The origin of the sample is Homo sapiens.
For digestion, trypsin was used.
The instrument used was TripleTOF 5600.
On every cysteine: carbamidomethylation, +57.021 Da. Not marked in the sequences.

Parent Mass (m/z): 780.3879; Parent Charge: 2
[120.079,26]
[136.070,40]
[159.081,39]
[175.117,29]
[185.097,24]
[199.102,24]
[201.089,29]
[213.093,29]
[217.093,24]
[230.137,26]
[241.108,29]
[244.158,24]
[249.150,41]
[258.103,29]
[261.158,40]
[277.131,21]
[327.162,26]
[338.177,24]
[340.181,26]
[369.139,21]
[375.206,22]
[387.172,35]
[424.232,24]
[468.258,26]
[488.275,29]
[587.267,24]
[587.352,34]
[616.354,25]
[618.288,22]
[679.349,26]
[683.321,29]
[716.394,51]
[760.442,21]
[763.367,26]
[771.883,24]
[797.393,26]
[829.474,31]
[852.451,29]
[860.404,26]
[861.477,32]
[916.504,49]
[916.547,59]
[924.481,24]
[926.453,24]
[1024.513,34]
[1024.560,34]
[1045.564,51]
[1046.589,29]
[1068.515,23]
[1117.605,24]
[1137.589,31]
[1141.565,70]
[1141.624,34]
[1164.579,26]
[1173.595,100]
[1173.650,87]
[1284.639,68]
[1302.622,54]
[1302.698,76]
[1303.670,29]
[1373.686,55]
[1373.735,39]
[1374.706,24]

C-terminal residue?
R, arginine.

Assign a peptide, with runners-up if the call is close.
WAEGAESLEVLAER
Posterior probability: 0.99
Competing matches: none

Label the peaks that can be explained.
1173.595	y11
1284.639	y12-H2O
1373.686	y13
716.394	y6
1045.564	y9
916.504	y8
387.172	b3
587.352	y5
829.474	y7
175.117	y1
488.275	y4
771.883	parent-NH3^2+
375.206	y3

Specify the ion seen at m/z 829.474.
m/z 829.474 is assigned as y7, that is, the last 7 residues (LEVLAER), charge 1+.

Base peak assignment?
You are looking at y11 at m/z 1173.595, which corresponds to the last 11 residues (GAESLEVLAER), charge 1+.

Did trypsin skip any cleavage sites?
There are none.

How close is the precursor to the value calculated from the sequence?
The calculated m/z comes out at 780.3886, for an error of -1.0 ppm.